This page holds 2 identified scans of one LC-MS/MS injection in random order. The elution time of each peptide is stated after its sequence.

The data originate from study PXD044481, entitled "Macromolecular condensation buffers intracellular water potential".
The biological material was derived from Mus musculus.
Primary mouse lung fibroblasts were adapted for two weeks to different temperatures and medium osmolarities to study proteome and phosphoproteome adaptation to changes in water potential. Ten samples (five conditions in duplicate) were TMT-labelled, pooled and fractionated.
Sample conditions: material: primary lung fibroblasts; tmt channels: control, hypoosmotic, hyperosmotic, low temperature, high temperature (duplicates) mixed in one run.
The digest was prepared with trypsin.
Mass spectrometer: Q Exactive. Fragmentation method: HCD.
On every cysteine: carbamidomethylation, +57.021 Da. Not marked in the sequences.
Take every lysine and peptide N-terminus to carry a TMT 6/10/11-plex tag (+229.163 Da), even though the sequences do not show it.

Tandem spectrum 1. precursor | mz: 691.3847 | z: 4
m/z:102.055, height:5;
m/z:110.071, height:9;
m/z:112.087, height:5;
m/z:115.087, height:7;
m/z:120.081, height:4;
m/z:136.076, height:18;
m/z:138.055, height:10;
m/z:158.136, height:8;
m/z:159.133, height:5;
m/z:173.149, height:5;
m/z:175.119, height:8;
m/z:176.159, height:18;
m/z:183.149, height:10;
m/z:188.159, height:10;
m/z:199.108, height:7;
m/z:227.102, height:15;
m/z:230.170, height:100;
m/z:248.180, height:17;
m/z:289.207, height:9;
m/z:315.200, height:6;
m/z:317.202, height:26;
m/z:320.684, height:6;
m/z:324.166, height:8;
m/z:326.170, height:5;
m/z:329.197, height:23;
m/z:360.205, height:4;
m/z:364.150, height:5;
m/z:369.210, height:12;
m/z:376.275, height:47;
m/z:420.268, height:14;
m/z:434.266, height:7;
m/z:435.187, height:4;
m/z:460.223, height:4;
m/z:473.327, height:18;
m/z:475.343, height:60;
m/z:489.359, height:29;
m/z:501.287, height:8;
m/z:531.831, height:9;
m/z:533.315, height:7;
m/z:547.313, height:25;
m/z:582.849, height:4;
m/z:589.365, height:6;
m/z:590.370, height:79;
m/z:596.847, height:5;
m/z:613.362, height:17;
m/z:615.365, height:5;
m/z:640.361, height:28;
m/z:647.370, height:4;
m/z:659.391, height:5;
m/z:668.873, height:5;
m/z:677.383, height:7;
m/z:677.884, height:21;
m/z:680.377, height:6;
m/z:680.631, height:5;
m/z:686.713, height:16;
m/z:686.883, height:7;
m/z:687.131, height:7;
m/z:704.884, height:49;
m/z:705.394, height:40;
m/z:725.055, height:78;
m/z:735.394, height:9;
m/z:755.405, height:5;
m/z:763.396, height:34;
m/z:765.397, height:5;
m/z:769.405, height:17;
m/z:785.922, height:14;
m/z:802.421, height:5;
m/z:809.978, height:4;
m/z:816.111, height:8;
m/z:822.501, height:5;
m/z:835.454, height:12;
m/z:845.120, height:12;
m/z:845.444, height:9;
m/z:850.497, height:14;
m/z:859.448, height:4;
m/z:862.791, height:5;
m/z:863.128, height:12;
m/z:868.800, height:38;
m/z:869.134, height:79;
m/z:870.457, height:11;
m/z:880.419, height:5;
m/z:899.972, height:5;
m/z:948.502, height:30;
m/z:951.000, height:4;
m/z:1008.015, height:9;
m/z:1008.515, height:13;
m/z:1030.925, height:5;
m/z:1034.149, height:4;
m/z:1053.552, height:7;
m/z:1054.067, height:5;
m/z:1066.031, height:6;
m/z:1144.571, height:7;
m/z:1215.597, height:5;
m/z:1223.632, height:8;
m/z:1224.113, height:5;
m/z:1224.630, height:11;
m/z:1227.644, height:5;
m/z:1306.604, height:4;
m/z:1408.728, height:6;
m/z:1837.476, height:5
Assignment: SPSRPLPEVTDEYKN(+0.98)DVK
Estimated probability: 99%
What each peak is:
  376.28 y1+
  475.34 y2+
  590.37 y3+
  705.39 y4+
  531.83 y5++
  613.36 y6++
  677.88 y7++
  735.39 y8++
  785.92 y9++
  835.45 y10++
  899.97 y11++
  948.50 y12++
  816.11 y17+++
  317.20 b1+
  501.29 b3+
  329.20 b4++
  434.27 b6++
  547.31 b8++
  596.85 b9++
  647.37 b10++
  704.88 b11++
  769.41 b12++
  686.71 b14+++
  725.06 b15+++
  763.40 b16+++
  668.87 y7-H2O++
  640.36 b4-NH3+
  320.68 b4-NH3++
  369.21 b5-NH3++
  850.50 b6-NH3+
  289.21 a1+
  686.88 p-H2O++++
  687.13 p-NH3++++
  199.11 internal PE-CO
  227.10 internal PE
  326.17 internal PEV
  765.40 internal DEYK
  102.06 immonium E
  112.09 immonium R-NH3
  136.08 immonium Y
  230.17 cleaved tag
Eluted at 85.9 min

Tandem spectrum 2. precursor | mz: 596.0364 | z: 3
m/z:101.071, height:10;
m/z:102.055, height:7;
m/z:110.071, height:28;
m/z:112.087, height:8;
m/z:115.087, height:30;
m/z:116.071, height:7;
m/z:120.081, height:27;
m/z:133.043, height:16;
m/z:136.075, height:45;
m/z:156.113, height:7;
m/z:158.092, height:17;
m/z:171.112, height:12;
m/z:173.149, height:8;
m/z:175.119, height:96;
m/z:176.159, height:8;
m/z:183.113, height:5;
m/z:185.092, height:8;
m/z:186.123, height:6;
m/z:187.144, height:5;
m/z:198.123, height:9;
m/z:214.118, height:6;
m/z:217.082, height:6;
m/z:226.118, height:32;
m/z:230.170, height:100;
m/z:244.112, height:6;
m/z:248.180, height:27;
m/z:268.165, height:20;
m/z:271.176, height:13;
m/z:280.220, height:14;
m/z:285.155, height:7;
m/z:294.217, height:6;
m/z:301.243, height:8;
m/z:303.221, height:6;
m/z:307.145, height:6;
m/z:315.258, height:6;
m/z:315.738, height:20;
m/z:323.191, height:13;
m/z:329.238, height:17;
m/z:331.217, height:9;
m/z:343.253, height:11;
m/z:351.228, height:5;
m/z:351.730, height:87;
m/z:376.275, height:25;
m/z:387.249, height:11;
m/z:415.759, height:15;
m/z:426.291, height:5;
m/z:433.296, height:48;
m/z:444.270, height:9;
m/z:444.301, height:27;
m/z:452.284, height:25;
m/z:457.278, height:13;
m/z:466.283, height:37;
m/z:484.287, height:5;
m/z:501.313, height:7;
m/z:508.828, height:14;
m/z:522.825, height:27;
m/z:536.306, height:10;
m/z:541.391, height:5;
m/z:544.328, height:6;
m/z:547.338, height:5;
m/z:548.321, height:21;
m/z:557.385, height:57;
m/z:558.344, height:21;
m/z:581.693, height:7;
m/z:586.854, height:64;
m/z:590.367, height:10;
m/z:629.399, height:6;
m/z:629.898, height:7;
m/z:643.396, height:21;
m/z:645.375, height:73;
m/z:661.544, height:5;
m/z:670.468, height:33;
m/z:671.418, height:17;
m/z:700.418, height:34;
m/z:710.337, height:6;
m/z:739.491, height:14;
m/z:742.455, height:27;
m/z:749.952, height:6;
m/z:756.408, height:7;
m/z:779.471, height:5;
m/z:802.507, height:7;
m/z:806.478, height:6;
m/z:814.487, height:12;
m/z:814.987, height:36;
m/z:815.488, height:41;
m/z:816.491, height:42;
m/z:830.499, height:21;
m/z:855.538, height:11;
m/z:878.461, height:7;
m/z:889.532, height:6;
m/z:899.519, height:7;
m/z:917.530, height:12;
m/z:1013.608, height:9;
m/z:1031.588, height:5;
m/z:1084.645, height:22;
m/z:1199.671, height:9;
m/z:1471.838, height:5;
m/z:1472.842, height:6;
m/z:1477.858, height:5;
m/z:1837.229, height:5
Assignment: KDAGTIAGLNVLR
Estimated probability: 99%
What each peak is:
  175.12 y1+
  501.31 y4+
  671.42 y6+
  742.46 y7+
  855.54 y8+
  1013.61 y10+
  1084.65 y11+
  1199.67 y12+
  294.22 b1++
  351.73 b2++
  387.25 b3++
  415.76 b4++
  466.28 b5++
  522.83 b6++
  558.34 b7++
  586.85 b8++
  643.40 b9++
  700.42 b10++
  749.95 b11++
  158.09 y1-NH3+
  271.18 y2-NH3+
  484.29 y4-NH3+
  457.28 b5-H2O++
  285.16 internal GLN
  112.09 immonium R-NH3
  230.17 cleaved tag
Eluted at 107.2 min